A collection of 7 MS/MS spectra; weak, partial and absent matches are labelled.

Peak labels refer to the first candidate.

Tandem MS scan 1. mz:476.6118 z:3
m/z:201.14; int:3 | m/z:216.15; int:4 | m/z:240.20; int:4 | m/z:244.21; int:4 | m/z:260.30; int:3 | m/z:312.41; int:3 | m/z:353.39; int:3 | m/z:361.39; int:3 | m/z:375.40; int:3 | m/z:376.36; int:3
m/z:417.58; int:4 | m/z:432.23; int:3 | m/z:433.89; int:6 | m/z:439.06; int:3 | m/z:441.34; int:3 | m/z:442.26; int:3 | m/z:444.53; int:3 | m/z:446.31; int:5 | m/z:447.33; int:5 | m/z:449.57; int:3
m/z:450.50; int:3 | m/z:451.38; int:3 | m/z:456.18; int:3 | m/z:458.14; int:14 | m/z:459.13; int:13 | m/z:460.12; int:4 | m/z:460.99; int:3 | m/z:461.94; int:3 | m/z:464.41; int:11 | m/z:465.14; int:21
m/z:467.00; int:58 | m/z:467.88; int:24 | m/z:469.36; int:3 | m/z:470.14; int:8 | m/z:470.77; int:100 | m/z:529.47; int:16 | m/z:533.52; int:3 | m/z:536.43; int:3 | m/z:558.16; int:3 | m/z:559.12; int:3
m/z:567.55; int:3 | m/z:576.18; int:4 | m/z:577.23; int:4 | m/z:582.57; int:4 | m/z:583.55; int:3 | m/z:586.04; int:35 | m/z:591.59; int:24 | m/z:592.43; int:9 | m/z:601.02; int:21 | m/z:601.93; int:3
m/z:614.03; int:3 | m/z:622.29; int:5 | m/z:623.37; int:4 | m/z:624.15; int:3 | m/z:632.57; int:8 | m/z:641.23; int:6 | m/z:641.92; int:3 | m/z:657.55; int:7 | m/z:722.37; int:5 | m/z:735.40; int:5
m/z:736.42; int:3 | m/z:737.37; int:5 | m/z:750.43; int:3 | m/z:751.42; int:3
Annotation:
mz,ion
260.30,y2
657.55,y6
216.15,a2
470.77,parent-H2O 3+
Putative IDs: {"GWTAAHFVAVKLK": "moderate"}
Observed mass: 1426.814 Da

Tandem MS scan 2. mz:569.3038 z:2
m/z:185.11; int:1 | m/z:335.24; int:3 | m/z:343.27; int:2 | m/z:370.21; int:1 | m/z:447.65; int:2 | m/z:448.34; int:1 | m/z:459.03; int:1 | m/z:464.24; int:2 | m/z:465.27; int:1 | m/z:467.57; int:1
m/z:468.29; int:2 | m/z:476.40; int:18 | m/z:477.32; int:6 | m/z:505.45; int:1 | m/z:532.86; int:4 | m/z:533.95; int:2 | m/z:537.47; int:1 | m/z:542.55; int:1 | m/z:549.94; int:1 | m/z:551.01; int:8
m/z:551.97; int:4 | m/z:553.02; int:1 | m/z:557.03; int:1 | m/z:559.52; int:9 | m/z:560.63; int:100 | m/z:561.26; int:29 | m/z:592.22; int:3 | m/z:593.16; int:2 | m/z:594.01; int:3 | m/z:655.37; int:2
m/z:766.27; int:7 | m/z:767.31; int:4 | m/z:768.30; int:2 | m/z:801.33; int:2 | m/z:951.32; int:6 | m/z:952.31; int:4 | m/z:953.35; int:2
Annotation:
mz,ion
476.40,y9 2+
592.22,a6
560.63,parent-H2O 2+
561.26,parent-NH3 2+
Putative IDs: {"QGPSIHVQGSK": "strong"}
Modified residues: none
Precursor error: -0.7 ppm
Observed mass: 1136.593 Da
Residues whose order the peaks leave open: Q1-G2, P3-K11

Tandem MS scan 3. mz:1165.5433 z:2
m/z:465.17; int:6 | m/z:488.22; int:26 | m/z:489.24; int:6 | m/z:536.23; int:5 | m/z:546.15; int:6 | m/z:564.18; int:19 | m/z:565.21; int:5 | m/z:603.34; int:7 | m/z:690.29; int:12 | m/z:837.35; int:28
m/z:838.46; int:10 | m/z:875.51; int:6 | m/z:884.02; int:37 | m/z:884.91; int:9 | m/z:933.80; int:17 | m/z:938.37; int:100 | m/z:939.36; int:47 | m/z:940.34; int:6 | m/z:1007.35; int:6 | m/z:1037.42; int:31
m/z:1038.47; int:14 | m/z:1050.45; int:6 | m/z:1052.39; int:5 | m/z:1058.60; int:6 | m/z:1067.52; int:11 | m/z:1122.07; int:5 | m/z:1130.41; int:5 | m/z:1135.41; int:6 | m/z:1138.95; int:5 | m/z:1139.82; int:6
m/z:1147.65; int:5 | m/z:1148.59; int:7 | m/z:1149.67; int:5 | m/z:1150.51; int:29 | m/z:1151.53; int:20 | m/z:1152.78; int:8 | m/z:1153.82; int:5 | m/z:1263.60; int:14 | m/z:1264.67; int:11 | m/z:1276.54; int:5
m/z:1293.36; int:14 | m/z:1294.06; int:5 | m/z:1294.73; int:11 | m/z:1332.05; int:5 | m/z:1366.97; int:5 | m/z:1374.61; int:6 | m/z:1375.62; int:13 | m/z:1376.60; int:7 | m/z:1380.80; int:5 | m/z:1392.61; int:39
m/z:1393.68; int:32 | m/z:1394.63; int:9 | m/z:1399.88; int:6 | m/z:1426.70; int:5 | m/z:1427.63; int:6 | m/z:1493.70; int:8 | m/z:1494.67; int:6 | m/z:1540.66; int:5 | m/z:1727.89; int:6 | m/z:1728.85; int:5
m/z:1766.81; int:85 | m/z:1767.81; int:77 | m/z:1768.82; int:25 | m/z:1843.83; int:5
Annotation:
mz,ion
488.22,y4
603.34,y5
690.29,y6
837.35,y7
938.37,y8
1037.42,y9
1150.51,y10
1263.60,y11
1426.70,y12
1540.66,y13
1766.81,y15
884.02,y15 2+
933.80,y16 2+
465.17,b4
564.18,b5
1067.52,b9
1392.61,b12
1493.70,b13
1727.89,b15
546.15,b5-H2O
1050.45,b9-NH3
1276.54,b11-NH3
1374.61,b12-H2O
1375.62,b12-NH3
536.23,a5
489.24,y4 M+1
565.21,b5 M+1
838.46,y7 M+1
939.36,y8 M+1
1038.47,y9 M+1
1151.53,y10 M+1
1264.67,y11 M+1
1376.60,b12-NH3 M+1
1393.68,b12 M+1
1494.67,b13 M+1
1728.85,b15 M+1
1767.81,y15 M+1
Putative IDs: {"DSDFVPENYILVTFSDPESR": "very strong"}
Modified residues: none
Precursor error: -1.3 ppm
Observed mass: 2329.072 Da
Residues whose order the peaks leave open: D1-F4, P6-E7, P17-R20

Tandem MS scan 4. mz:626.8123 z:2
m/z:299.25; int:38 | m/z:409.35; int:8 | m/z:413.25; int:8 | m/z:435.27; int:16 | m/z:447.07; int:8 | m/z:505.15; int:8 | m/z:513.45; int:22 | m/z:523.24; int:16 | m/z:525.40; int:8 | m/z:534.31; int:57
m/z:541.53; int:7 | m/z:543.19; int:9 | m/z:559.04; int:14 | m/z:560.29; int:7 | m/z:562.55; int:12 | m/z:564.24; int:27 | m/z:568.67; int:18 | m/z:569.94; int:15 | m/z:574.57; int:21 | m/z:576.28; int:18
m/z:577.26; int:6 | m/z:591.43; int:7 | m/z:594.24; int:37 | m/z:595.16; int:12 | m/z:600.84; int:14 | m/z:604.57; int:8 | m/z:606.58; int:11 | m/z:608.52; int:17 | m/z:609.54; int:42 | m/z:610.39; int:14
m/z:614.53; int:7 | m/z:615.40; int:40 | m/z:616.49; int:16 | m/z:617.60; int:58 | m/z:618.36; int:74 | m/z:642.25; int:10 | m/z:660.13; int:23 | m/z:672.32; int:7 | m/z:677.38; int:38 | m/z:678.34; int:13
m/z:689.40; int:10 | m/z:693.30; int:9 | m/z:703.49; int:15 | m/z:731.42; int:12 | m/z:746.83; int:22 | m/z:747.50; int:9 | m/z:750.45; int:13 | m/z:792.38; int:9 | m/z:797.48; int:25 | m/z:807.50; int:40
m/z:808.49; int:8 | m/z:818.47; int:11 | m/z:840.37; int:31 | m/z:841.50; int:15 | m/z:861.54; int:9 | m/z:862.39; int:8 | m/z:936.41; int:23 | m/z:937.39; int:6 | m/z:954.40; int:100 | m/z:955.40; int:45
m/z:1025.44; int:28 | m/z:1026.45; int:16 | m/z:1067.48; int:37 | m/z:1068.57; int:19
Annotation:
mz,ion
435.27,y4
564.24,y5
677.38,y6
840.37,y7
954.40,y8
1067.48,y9
534.31,y9 2+
569.94,y10 2+
299.25,b3
413.25,b4
576.28,b5
689.40,b6
818.47,b7
936.41,y8-H2O
672.32,b6-NH3
617.60,parent-H2O 2+
577.26,b5 M+1
678.34,y6 M+1
841.50,y7 M+1
955.40,y8 M+1
1068.57,y9 M+1
Putative IDs: {"NAINYIESNSK": "very strong"}
Modified residues: none
Precursor error: +0.4 ppm
Observed mass: 1251.610 Da
Residues whose order the peaks leave open: S8-K11

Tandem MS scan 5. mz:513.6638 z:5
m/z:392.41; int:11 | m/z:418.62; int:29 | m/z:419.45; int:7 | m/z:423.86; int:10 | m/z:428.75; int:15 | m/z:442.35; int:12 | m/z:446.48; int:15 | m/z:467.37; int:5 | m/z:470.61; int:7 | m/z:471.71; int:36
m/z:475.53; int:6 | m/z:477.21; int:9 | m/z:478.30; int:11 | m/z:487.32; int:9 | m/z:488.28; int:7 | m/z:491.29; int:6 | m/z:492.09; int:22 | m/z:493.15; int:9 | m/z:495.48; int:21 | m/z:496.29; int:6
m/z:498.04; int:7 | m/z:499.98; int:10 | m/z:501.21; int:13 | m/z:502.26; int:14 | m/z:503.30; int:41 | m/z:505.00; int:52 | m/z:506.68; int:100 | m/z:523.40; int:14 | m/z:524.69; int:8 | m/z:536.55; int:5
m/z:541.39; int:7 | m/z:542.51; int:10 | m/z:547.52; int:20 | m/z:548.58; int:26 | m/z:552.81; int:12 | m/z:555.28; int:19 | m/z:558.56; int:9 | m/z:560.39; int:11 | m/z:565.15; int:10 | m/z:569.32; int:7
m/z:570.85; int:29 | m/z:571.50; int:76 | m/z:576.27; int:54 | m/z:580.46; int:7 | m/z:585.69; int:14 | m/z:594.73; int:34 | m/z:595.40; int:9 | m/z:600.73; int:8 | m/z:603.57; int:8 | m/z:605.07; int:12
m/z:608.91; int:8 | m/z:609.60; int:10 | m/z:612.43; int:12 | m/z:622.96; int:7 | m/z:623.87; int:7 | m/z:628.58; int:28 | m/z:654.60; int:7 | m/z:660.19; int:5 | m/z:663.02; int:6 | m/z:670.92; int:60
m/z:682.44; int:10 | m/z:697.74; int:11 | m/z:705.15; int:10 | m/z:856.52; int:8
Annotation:
mz,ion
560.39,y4
594.73,y15 3+
569.32,b5
682.44,b6
Putative IDs: {"LNEVLLTAAEKNPNVTC(cam)HFEHK": "strong"}
Modified residues: carbamidomethylation on C17
Precursor error: -1.0 ppm
Observed mass: 2563.283 Da
Residues whose order the peaks leave open: L1-L5, A8-H18, F19-K22

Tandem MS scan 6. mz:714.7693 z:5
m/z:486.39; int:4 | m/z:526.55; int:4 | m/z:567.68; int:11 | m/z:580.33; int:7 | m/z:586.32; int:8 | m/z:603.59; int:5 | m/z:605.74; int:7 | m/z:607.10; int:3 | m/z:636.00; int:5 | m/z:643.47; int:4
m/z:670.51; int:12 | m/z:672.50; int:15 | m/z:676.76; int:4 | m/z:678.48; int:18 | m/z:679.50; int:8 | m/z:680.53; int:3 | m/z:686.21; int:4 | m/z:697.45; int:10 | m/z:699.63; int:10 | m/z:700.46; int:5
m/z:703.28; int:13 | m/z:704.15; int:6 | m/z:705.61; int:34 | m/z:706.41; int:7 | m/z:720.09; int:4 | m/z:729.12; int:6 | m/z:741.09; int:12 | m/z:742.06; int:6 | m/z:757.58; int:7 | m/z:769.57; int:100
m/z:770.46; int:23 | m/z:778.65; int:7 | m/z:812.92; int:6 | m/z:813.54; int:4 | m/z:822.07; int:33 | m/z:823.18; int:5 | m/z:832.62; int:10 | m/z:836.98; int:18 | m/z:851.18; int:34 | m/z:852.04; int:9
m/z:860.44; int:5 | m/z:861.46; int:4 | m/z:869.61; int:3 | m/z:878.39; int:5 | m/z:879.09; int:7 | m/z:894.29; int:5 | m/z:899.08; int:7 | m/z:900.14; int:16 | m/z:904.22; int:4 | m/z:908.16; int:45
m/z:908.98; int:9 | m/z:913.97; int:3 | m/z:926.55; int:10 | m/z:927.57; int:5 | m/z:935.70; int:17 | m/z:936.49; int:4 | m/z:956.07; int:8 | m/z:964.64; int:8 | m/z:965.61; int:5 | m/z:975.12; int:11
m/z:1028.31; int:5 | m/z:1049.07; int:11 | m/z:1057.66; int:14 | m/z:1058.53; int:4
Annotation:
mz,ion
703.28,y6
741.09,y13 2+
769.57,y14 2+
851.18,y15 2+
908.16,y16 2+
964.64,y17 2+
1057.66,y19 2+
860.44,b8
822.07,b16 2+
935.70,b18 2+
926.55,b18-H2O 2+
705.61,y19 3+ or y12 2+
704.15,y6 M+1
Putative IDs: {"LLTSEMGKPLAESVGELNYGAGFLELFAEEAKR": "strong"}
Modified residues: none
Precursor error: -0.6 ppm
Observed mass: 3568.810 Da
Residues whose order the peaks leave open: L1-K8, P9-V14, G15-E16, A21-F27, A28-R33

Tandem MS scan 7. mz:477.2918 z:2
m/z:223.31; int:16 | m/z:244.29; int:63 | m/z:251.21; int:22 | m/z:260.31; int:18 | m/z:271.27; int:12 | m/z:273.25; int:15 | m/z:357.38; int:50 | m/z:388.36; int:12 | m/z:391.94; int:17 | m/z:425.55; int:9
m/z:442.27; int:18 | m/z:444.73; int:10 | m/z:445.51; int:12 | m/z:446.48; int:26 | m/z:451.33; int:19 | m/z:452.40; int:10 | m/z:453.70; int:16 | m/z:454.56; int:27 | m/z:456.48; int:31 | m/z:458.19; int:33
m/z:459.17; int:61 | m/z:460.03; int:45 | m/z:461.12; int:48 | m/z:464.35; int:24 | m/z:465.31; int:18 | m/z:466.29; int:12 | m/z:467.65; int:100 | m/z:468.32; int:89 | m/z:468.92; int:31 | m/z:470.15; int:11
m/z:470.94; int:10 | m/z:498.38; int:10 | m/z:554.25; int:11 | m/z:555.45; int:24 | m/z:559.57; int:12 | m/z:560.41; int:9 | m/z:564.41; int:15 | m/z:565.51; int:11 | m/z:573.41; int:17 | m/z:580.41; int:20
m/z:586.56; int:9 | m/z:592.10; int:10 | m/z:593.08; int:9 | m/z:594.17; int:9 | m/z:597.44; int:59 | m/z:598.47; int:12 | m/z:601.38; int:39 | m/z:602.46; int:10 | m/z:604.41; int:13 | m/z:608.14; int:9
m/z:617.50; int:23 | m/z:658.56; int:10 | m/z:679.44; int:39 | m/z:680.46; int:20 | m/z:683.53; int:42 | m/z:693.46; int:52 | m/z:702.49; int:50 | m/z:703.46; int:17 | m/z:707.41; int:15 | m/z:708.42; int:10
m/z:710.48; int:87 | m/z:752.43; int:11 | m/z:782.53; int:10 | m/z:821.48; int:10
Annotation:
mz,ion
244.29,y2
357.38,y3
456.48,y4
555.45,y5
683.53,y6
782.53,y7
391.94,y7 2+
271.27,b3
498.38,b5
597.44,b6
710.48,b7
580.41,b6-NH3
468.32,parent-H2O 2+
598.47,b6 M+1
Putative IDs: {"GNVQVVIPK": "very strong"}
Modified residues: none
Precursor error: -1.6 ppm
Observed mass: 952.569 Da
Residues whose order the peaks leave open: G1-N2, P8-K9

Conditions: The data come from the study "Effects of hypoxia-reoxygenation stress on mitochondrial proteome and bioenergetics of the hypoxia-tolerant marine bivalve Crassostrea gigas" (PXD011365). Sample organism: Magallana gigas. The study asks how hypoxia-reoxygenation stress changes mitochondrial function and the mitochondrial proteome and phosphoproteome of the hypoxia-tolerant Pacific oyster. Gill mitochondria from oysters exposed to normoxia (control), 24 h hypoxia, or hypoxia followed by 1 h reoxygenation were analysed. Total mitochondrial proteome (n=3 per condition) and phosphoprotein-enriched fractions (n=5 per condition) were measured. Peptides were generated by digestion with trypsin. Fragment m/z values are accurate only to about 0.5.